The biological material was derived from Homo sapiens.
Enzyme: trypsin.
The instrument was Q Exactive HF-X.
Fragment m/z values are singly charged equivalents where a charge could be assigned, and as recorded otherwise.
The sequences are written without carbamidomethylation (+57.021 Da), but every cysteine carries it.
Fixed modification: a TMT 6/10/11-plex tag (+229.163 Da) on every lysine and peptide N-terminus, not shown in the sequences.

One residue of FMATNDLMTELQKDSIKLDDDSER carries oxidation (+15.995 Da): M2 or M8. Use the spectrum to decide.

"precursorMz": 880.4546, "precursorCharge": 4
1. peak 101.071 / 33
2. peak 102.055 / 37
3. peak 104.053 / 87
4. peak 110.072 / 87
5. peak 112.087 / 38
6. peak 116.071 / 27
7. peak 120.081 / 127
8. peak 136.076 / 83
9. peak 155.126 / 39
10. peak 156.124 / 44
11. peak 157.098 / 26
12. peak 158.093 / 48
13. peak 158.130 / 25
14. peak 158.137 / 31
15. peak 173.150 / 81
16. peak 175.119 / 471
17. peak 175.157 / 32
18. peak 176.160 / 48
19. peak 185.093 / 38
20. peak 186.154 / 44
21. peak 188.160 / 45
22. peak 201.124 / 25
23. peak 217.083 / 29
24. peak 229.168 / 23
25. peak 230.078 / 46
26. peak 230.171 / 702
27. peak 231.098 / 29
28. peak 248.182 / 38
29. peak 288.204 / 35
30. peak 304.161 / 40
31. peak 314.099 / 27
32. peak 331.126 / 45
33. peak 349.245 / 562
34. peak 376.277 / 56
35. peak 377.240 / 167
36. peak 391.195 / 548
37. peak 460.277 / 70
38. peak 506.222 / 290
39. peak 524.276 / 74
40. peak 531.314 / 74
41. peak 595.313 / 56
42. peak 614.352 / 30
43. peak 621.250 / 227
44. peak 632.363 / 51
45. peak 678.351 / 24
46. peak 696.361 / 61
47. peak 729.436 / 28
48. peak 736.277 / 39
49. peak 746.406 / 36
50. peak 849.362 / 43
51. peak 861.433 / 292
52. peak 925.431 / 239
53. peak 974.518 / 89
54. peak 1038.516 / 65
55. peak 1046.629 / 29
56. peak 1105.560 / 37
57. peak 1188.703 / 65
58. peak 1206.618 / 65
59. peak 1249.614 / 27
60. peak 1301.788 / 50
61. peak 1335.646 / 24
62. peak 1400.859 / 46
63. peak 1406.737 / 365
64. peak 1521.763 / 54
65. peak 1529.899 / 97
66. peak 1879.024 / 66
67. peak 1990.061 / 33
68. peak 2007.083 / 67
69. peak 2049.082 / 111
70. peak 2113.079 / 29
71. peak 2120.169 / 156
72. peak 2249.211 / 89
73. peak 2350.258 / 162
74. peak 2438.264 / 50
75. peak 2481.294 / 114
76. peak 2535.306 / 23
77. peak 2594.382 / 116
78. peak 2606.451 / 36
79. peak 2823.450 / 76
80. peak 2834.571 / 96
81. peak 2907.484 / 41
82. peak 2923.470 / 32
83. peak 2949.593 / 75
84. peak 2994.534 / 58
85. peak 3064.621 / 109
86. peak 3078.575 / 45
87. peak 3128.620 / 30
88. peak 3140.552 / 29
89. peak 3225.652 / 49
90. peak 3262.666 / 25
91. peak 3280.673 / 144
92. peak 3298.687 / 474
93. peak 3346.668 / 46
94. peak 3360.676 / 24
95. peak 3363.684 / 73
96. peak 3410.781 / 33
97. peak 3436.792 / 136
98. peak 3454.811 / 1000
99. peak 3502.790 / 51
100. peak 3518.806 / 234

The peptide is FM[+15.9949]ATNDLMTELQKDSIKLDDDSER, with the modification on M2. The site that agrees with b6 at 925.431, y17 at 2481.294 and y18 at 2594.382 is M2 and not M8.

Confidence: very high, 99%
Ion assignments: 175.119 y1, 304.161 y2, 391.195 y3, 506.222 y4, 621.250 y5, 736.277 y6, 849.362 y7, 1206.618 y8, 1406.737 y10, 1521.763 y11, 1879.024 y12, 2007.083 y13, 2120.169 y14, 2249.211 y15, 2350.258 y16, 2481.294 y17, 2594.382 y18, 2823.450 y20, 377.240 b1, 524.276 b2, 595.313 b3, 696.361 b4, 925.431 b6, 1038.516 b7, 2113.079 b14, 3128.620 b21, 158.093 y1-NH3, 1990.061 y13-NH3, 2907.484 y21-NH3, 3078.575 y23-CH4SO, 460.277 b2-CH4SO, 531.314 b3-CH4SO, 632.363 b4-CH4SO, 678.351 b4-H2O, 746.406 b5-CH4SO, 861.433 b6-CH4SO, 974.518 b7-CH4SO, 1105.560 b8-CH4SO, 1335.646 b10-CH4SO, 2049.082 b14-CH4SO, 2606.451 b17-CH4SO, 2834.571 b19-CH4SO, 2949.593 b20-CH4SO, 3064.621 b21-CH4SO, 349.245 a1, 3518.806 prec, 201.124 int. SI, 217.083 int. SE, 230.078 int. ND, 231.098 int. TE, 331.126 int. TND, 101.071 imm. Q, 102.055 imm. E, 104.053 imm. M, 112.087 imm. R-NH3, 120.081 imm. F, 230.171 cleaved tag